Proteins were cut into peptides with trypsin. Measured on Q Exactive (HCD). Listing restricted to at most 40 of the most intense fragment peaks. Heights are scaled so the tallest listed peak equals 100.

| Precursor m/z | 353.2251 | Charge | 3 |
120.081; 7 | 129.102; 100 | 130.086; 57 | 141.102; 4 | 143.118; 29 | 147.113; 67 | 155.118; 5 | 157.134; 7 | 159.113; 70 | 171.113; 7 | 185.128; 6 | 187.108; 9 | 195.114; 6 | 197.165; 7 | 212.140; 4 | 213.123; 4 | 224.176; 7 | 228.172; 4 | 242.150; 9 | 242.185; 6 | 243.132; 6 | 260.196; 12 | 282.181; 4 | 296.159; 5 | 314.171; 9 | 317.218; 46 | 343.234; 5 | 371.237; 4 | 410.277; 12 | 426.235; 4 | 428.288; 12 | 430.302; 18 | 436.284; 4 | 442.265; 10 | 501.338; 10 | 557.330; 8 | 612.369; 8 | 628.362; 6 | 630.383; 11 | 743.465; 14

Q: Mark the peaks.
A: 147.11 = y1 +K | 260.20 = y2 +I | 317.22 = y3 +G | 159.11 = y3(2+) | 430.30 = y4 +L | 501.34 = y5 +A | 630.38 = y6 +E | 743.47 = y7 +L | 436.28 = y8(2+) +K | 187.11 = b2 +SV | 428.29 = b4 +KL | 557.33 = b5 +E | 628.36 = b6 +A | 129.10 = y1-H2O | 130.09 = y1-NH3 | 242.19 = y2-H2O | 612.37 = y6-H2O | 410.28 = b4-H2O | 143.12 = int. LG-CO | 157.13 = int. AL-CO | 171.11 = int. LG | 185.13 = int. AL | 228.17 = int. VK | 242.15 = int. ALG | 243.13 = int. LE | 296.16 = int. LEA-H2O | 314.17 = int. LEA | 442.27 = int. KLEA

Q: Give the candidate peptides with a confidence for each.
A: {"SVKLEALGIK": 0.99}

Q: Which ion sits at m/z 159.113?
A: Identity of m/z 159.113: y3(2+) - the last 3 residues (GIK), charge 2+.

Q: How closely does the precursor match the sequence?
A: Theoretical m/z = 353.2254, thus error = -0.8 ppm.

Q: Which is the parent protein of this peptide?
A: Mucin-2 (Fcgbpl1, E9PVG8), residues 506 to 515.